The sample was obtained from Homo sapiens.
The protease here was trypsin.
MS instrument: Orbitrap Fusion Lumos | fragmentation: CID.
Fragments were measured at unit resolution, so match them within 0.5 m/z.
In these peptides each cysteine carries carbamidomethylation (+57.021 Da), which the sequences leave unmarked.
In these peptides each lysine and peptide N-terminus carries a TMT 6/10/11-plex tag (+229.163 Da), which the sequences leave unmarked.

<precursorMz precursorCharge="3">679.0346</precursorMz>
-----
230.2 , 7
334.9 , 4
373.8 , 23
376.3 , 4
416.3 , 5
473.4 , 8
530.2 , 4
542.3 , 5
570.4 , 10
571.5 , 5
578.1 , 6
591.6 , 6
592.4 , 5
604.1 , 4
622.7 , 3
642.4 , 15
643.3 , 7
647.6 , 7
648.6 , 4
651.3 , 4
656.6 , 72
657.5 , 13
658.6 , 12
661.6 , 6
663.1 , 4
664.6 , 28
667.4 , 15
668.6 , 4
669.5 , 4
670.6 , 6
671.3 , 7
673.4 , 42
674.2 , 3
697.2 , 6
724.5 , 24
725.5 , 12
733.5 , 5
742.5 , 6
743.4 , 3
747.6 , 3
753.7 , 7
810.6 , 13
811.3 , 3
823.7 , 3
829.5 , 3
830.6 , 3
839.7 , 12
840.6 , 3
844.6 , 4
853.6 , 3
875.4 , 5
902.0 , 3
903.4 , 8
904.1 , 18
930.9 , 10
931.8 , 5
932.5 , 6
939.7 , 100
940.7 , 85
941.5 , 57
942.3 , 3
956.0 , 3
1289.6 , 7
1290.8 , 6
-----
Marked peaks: none
Call: unidentified